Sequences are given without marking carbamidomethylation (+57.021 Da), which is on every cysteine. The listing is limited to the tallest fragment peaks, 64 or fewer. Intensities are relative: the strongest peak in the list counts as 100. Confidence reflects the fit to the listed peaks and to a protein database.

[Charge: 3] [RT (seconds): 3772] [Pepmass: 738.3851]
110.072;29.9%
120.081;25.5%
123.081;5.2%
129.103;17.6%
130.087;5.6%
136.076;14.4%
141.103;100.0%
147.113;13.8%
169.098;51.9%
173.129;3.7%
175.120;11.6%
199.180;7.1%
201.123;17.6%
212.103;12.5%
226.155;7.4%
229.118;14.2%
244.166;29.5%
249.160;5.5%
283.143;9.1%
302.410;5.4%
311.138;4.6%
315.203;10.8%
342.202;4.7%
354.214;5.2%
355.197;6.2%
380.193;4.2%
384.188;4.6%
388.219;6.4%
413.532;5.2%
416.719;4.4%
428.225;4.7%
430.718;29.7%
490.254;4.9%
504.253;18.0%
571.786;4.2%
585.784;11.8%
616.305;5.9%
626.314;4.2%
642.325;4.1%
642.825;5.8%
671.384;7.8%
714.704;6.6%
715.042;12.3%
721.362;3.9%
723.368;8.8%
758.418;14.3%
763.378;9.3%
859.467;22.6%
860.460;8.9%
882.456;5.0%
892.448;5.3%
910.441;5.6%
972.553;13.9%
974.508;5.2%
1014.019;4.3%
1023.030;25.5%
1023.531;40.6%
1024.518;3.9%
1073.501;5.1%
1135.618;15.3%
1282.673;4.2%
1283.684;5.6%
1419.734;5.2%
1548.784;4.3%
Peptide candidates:
- APPNATLEHFYLTSGK(+114.04)QPK [0.99]
Mods: a diglycine remnant of ubiquitin on K16 | Molecular formula: C100H153N27O30 | Theoretical neutral mass: 2212.1277 Da | Error: +2.6 ppm | Share of listed intensity explained: 70% | Bonds covered: 14 of 18 | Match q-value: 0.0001 | Source protein: Ceramide synthase 2 (CERS2, Q96G23) | Protein positions: 78-96 | Observed mass: 2212.133 Da
Assignments:
147.11  y1
244.17  y2
671.38  y5
758.42  y6
859.47  y7
972.55  y8
1135.62  y9
1282.67  y10
1419.73  y11
1548.78  y12
974.51  y16++
1023.03  y17++
714.70  y18+++
169.10  b2
380.19  b4
129.10  y1-H2O
130.09  y1-NH3
226.16  y2-H2O
354.21  y3-H2O
355.20  y3-NH3
1014.02  y17-H2O++
763.38  b14-NH3++
141.10  a2
212.10  int(PN)
283.14  int(PNA)
311.14  int(FY)
384.19  int(PNAT)
428.23  int(GK(+114.04)Q)
626.31  int(PNATLE)
110.07  imm. H
120.08  imm. F
136.08  imm. Y
715.04  y18+++ iso1
1023.53  y17++ iso1
1283.68  y10 iso1

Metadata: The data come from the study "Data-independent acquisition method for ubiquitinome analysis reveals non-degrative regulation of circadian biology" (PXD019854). Derived from Homo sapiens. Conditions of this sample: strain: U2OS; material: cells; treatment: MG132 (proteasome inhibitor); dose: 10 µM; time: 4 h; medium: DMEM with 10% fetal bovine serum; extract: diGly (K-ε-GG) antibody enrichment; fraction: pool P1. The enzyme used for digestion was trypsin. Instrument: Q Exactive, HCD.